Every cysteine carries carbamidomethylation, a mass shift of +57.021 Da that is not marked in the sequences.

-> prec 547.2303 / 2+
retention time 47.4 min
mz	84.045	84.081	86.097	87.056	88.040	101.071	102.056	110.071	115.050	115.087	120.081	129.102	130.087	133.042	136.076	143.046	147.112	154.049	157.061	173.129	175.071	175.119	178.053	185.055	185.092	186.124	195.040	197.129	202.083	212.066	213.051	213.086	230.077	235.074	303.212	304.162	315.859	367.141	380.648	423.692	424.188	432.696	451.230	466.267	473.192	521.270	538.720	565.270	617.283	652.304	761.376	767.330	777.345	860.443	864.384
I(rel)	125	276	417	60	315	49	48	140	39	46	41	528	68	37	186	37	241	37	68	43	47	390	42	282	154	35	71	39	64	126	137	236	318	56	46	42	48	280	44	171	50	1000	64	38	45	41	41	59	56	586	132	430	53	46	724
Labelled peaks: y1+ 175.119; y2+ 304.162; y3+ 451.230; y4+ 565.270; y5+ 652.304; y6+ 767.330; y7+ 864.384; y7++ 432.696; b2+ 230.077; y7-H2O++ 423.692; b2-H2O+ 212.066; b2-NH3+ 213.051; a1+ 88.040; a2+ 202.083; parent-NH3++ 538.720; int. PD-CO 185.092; int. PD 213.086; Imm-E-H2O 84.045; Imm-N 87.056; Imm-E 102.056; Imm-F 120.081
Suggested sequence: DNPDSNFER
Chance of being right: 99%
PTMs: none
Bonds covered: 7 of 8
From protein: Integrin alpha-8 (Itga8, A2ARA8)
Position in protein: 767-775
Organism: Mus musculus
Residues whose order the peaks leave open: D1-N2

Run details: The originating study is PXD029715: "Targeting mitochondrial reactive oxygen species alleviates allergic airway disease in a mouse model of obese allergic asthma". The study's record names Bos taurus and Mus musculus. Lung lysate with NEM and DCP-Bio1; Neutravidin pull-down of sulfenylated proteins; short SDS-PAGE, in-gel trypsin digestion; EASY-nLC 1200 C18 150 min gradient; Q Exactive Plus DDA Top10 HCD. Sample conditions: material: lung tissue; extract: DCP-Bio1 pull-down of cysteine-sulfenylated proteins. Proteins were subjected to digestion with trypsin. Data were collected on Q Exactive Plus.